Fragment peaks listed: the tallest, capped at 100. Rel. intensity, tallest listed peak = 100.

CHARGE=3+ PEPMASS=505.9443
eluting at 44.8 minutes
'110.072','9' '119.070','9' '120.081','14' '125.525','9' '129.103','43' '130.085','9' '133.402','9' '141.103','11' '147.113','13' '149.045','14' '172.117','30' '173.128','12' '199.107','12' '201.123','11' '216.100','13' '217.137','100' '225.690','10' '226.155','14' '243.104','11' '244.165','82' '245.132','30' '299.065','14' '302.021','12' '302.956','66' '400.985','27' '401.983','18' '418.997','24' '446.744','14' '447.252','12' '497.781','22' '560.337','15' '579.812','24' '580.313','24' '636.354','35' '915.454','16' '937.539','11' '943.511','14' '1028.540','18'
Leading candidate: MLLSQNESQKIPK (prob. 90%)
Elemental formula: C65H114N18O21S; Intensity explained: 47%; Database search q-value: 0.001; From protein: UPF0711 protein C18orf21 (C18orf21, Q32NC0); Residues: 192-204; Taxon: Homo sapiens; Order taken from the database: M1-L2, S4-Q5, N6-I11
Explained peaks: y1 (147.11), y2 (244.17), y8 (943.51), y10++ (579.81), y11++ (636.35), b2 (245.13), y1-H2O (129.10), y1-NH3 (130.09), y2-H2O (226.16), a2 (217.14), y10++ iso1 (580.31)

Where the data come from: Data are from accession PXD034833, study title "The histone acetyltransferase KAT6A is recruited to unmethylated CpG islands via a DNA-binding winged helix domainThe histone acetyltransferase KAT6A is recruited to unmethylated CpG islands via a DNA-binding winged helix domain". The sample originates from Homo sapiens. Affinity purification–mass spectrometry to identify interaction partners of the histone acetyltransferase KAT6A. FLAG-HA-tagged wild-type KAT6A, a winged helix WH1 KQ-AA DNA-binding mutant and a FLAG-HA-GFP control were stably expressed in HEK293 cells and immunoprecipitated, in biological triplicates. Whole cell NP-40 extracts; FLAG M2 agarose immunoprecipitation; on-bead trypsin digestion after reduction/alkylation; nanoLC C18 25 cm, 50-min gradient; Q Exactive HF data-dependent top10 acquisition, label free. Sample conditions: strain: HEK293; material: cells; extract: FLAG immunoprecipitation. Peptides were generated by digestion with trypsin. Acquisition: HCD on Q Exactive HF.